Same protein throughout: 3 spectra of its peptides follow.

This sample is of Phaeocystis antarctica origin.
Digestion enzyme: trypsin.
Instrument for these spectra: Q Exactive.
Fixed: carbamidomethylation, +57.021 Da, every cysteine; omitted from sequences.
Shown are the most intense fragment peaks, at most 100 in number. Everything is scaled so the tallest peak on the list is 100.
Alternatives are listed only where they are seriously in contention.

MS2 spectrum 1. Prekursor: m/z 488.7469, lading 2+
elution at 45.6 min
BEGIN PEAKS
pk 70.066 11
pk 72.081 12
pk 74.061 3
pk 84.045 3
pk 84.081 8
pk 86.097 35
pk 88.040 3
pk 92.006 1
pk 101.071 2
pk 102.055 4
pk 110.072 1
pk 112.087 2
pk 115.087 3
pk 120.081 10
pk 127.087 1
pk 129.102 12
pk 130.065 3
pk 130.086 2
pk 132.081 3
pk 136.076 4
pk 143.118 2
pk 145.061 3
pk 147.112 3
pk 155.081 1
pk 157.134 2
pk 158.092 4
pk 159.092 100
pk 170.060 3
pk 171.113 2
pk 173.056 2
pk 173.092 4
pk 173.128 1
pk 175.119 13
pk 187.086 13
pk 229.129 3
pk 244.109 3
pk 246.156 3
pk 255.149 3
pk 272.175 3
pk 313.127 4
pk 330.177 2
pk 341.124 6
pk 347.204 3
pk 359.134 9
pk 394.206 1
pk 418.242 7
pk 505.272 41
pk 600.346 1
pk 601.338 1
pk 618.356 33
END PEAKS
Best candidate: DGWLSATAR - confident, 99%
Fragment annotation: 175.119 y1, 246.156 y2, 347.204 y3, 418.242 y4, 505.272 y5, 618.356 y6, 173.056 b2, 359.134 b3, 158.092 y1-NH3, 229.129 y2-NH3, 330.177 y3-NH3, 600.346 y6-H2O, 394.206 y7-NH3^2, 341.124 b3-H2O, 88.040 a1, 145.061 a2, 155.081 int(AT-H2O), 173.092 int(AT), 244.109 int(GW), 74.061 immonium T, 86.097 immonium L/I, 112.087 immonium R-NH3, 159.092 immonium W

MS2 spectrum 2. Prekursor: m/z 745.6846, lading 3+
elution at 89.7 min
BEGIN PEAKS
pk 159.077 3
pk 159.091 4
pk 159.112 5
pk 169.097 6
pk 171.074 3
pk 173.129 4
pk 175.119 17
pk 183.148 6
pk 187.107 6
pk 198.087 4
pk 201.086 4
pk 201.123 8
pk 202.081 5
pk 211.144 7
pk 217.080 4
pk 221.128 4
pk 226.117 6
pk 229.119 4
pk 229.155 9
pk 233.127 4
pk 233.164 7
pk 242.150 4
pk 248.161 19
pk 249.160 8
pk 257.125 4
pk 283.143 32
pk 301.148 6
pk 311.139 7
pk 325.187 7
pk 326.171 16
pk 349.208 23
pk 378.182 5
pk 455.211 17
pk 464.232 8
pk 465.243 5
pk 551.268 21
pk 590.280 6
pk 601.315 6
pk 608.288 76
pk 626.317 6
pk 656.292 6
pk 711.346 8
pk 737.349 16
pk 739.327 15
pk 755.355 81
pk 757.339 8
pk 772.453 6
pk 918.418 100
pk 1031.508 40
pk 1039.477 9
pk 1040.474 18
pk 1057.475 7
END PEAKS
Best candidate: VSNPLDESNTFIYFGSDTTK - confident, 99%
Fragment annotation: 248.161 y2, 349.208 y3, 464.232 y4, 551.268 y5, 608.288 y6, 378.182 y7^2, 918.418 y8, 1031.508 y9, 187.107 b2, 301.148 b3, 626.317 b6, 755.355 b7, 1057.475 b10, 590.280 y6-H2O, 169.097 b2-H2O, 283.143 b3-H2O, 737.349 b7-H2O, 1039.477 b10-H2O, 159.112 a2, 183.148 int(PL-CO), 201.123 int(LD-CO), 202.081 int(SN), 211.144 int(PL), 217.080 int(ES), 229.119 int(LD), 311.139 int(YF), 325.187 int(NPL), 326.171 int(PLD), 455.211 int(PLDE), 656.292 int(PLDESN)

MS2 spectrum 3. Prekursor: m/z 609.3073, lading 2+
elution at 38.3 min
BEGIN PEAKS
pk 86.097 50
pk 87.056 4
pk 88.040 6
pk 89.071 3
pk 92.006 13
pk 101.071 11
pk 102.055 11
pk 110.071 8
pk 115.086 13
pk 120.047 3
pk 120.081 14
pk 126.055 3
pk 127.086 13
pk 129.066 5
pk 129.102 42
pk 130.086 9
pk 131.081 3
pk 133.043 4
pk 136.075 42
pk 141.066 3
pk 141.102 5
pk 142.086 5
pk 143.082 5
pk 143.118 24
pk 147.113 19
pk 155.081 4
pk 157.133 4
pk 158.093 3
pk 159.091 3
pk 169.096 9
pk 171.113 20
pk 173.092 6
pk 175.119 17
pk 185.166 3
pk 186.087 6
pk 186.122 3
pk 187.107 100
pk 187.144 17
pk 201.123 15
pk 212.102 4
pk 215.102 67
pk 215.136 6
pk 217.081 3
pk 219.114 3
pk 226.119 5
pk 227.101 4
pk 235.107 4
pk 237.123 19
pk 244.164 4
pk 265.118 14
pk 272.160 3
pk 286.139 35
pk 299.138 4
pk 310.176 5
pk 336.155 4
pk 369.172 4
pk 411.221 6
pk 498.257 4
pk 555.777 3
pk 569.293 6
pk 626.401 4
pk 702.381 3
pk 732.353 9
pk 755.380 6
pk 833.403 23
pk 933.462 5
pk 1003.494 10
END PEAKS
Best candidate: DVAVTYASTYK - confident, 99%
Fragment annotation: 147.113 y1, 310.176 y2, 411.221 y3, 498.257 y4, 569.293 y5, 732.353 y6, 833.403 y7, 215.102 b2, 286.139 b3, 129.102 y1-H2O, 130.086 y1-NH3, 88.040 a1, 187.107 a2, 143.118 int(VA-CO), 171.113 int(VA), 201.123 int(VT), 235.107 int(YA), 237.123 int(TY-CO), 265.118 int(TY), 272.160 int(AVT), 336.155 int(TYA), 136.075 immonium Y

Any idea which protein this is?
VCBS repeat-containing protein (PANT1444_LOCUS15376, A0A7S0EZN5).

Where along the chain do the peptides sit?
VSNPLDESNTFIYFGSDTTK (153-172), DVAVTYASTYK (210-220), DGWLSATAR (239-247).

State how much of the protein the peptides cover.
Covered: 40 of 376 residues = 11%.